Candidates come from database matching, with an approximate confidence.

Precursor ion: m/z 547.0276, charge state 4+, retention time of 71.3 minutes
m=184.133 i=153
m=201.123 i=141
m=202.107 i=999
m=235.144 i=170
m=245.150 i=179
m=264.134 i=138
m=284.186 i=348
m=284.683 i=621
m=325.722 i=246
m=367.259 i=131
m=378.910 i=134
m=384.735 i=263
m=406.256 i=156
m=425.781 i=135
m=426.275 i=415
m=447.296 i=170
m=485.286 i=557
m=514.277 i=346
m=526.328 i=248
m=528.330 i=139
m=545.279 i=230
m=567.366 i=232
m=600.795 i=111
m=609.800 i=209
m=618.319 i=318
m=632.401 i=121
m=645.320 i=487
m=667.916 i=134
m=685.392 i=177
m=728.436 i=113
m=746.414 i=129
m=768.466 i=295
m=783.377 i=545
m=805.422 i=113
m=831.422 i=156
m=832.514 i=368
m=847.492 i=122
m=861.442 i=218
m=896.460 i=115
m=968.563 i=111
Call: [+42.0106]-ARPFPDGLAEDIDKGEVSAR (outside chance, 30%)
Neutral mass: 2184.081 Da
Assigned peaks:
| m/z | ion |
|---|---|
| 514.277 | b4 |
| 545.279 | y10²⁺ |
| 600.795 | y11-H2O²⁺ |
| 609.800 | y11²⁺ |
| 618.319 | y6 |
| 645.320 | y12²⁺ |
| 746.414 | y7 |
| 783.377 | b7 |
| 861.442 | y8 |
| 896.460 | b8 |

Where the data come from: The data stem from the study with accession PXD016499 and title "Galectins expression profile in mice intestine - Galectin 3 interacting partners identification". The biological source of the sample is Mus musculus. Recorded for this sample: strain: C57BL/6; material: jejunum enterocytes. The proteins had been digested by trypsin. MS/MS fragmentation: HCD.